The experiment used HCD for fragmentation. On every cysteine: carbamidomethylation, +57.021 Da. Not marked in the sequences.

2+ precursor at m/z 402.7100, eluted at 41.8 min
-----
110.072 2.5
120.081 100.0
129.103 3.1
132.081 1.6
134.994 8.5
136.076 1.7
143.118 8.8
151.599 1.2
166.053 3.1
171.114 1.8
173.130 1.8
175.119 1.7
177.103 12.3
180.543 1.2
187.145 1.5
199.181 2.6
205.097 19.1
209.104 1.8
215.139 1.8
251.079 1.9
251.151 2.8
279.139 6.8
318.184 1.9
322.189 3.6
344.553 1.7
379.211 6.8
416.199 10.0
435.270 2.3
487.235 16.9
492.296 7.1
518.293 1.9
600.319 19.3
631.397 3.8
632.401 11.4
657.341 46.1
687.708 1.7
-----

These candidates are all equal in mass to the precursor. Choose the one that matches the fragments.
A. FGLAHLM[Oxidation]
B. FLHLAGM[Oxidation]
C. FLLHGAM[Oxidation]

It's A: FGLAHLM[Oxidation]. In terms of matched b and y ions, the counts are 8 for A, 2 for B and 2 for C.

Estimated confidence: 99%
Labelled peaks:
- 110.072: imm(H)
- 120.081: imm(F)
- 143.118: int. GL-CO
- 166.053: y1+
- 171.114: int. GL
- 177.103: a2+
- 205.097: b2+
- 209.104: int. AH
- 215.139: y2-CH4SO+
- 251.151: int. HL
- 279.139: y2+
- 318.184: b3+
- 322.189: int. LAH
- 379.211: int. GLAH
- 416.199: y3+
- 435.270: int. LAHL
- 487.235: y4+
- 600.319: y5+
- 657.341: y6+